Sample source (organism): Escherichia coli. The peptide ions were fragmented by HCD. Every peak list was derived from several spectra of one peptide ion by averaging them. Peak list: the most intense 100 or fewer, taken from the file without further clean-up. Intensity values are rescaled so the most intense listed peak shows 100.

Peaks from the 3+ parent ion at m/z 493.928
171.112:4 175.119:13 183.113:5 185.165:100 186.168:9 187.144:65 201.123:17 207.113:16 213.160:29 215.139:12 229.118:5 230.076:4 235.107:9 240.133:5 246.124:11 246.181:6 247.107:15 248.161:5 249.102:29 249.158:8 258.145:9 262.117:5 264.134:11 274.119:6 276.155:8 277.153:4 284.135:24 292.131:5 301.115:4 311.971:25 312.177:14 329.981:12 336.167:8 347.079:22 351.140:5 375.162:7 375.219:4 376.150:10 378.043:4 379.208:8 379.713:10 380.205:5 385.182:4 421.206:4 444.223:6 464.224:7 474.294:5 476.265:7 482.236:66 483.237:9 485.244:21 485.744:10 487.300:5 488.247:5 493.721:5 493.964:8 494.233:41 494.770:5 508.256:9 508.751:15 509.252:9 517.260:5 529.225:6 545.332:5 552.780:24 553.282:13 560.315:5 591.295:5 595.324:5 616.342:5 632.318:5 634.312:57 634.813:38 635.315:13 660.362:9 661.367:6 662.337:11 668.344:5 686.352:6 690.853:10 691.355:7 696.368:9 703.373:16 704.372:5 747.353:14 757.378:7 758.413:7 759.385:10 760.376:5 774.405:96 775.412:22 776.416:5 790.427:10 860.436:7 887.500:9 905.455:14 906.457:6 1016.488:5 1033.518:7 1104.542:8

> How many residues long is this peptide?
Peptide length = 13 residues.

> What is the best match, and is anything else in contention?
VIYAQDKADSLEK [0.99]

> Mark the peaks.
y2 276.155
y4 476.265
y5 591.295
y6 662.337
y7 790.427
y8 905.455
y9 1033.518
y9^2 517.260
y10 1104.542
y10^2 552.780
y11^2 634.312
y12^2 690.853
b2 213.160
y2-18 258.145
y8-18^2 444.223
y9-17 1016.488
y9-18^2 508.256
y9-17^2 508.751
a2 185.165
parent-17^3 488.247
a2 13C 186.168
y9-17^2 13C 509.252
y10^2 13C 553.282
y11^2 13C 634.813
y11^2 13C2 635.315
y12^2 13C 691.355
y8 13C 906.457

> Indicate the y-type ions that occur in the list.
y2, y4, y5, y6, y7, y8, y9, y10, y11 and y12.